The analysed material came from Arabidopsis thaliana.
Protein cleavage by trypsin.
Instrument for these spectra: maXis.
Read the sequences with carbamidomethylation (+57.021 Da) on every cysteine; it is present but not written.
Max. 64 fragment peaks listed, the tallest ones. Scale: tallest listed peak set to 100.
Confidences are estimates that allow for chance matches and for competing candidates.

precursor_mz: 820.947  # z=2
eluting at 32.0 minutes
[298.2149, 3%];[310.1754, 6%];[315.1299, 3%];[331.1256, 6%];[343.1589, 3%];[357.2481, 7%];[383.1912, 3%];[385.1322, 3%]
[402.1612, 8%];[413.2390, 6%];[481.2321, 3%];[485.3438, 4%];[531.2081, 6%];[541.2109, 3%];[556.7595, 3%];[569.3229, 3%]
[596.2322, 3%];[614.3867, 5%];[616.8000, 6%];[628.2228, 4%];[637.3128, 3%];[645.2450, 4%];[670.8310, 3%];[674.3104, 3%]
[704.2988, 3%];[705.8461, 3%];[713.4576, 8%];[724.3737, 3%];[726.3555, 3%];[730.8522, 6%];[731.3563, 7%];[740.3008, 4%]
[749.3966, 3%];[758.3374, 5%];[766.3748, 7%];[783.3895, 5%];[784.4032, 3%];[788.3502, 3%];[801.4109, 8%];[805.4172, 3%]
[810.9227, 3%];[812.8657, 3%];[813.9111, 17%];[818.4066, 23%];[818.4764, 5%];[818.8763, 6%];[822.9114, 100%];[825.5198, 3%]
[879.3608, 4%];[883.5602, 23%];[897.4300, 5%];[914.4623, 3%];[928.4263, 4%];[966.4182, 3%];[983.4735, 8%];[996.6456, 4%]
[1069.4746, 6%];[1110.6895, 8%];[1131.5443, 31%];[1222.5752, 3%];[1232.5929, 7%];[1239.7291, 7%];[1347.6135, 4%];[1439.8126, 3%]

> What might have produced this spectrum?
SNEAENIAVVEKPLK (confidence 0.99)

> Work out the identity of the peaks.
315.1299 (int. NEA); 331.1256 (b3); 357.2481 (y3); 385.1322 (b4-NH3); 402.1612 (b4); 485.3438 (y4); 531.2081 (b5); 614.3867 (y5); 628.2228 (b6-NH3); 645.2450 (b6); 713.4576 (y6); 758.3374 (b7); 883.5602 (y8); 928.4263 (b9); 996.6456 (y9); 1110.6895 (y10); 1239.7291 (y11); 1439.8126 (y13)

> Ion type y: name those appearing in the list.
y3, y4, y5, y6, y8, y9, y10, y11 and y13.

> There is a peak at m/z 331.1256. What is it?
The peak at m/z 331.1256 comes from b3, that is, the first 3 residues (SNE), charge 1+.

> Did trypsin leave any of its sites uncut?
None.